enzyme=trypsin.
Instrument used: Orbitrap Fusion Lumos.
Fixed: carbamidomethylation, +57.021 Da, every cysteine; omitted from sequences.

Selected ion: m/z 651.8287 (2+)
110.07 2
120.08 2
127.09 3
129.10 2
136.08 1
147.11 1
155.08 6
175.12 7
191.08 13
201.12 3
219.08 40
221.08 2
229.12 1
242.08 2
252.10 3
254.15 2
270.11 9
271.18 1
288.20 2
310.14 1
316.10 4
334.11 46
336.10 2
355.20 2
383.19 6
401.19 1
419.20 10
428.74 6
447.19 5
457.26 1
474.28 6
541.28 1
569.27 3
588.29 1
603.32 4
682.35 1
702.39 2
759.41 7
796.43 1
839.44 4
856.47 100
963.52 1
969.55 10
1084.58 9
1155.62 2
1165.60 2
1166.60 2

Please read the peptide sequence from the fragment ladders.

For precursor m/z 651.8287 and charge 2+: neutral mass 1301.643 Da.

y ladder, read from the C-terminal end, beginning with water plus a proton (19.018):
y1 175.12: +156.10 = R
y2 288.20: +113.08 = L/I
y3 474.28: +186.08 = W
y4 603.32: +129.04 = E
y5 702.39: +99.07 = V
y6 759.41: +57.02 = G
y7 856.47: +97.06 = P
y8 969.55: +113.08 = L/I
y9 1084.58: +115.03 = D
y10 1155.62: +71.04 = A
Interval from the last y ion to the full peptide (MH+): 147.03 = M(+15.99)

Start at 1.007 (a proton) and follow the b series from the N-terminus:
b2 219.08: +218.07 = tentatively A + M(+15.99), or M + S, order unknown
b3 334.11: +115.03 = D
b4 447.19: +113.08 = L/I

The matching sequence is M[+15.9949]ADIPGVEWIR, which has a calculated mass of 1301.644 Da. The steps do not tell L from I, so the letters chosen there are not shown by the ladders.

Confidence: 99%
Matched peaks:
- 155.08: b2-CH4SO
- 175.12: y1
- 191.08: a2
- 201.12: internal-DI-CO
- 219.08: b2
- 229.12: internal-DI
- 254.15: internal-PGV
- 270.11: b3-CH4SO
- 271.18: y2-NH3
- 288.20: y2
- 316.10: b3-H2O
- 334.11: b3
- 383.19: b4-CH4SO
- 419.20: a4
- 428.74: y7++
- 447.19: b4
- 457.26: y3-NH3
- 474.28: y3
- 569.27: internal-PGVEW
- 603.32: y4
- 682.35: internal-PGVEWI
- 702.39: y5
- 759.41: y6
- 839.44: y7-NH3
- 856.47: y7
- 969.55: y8
- 1084.58: y9
- 1155.62: y10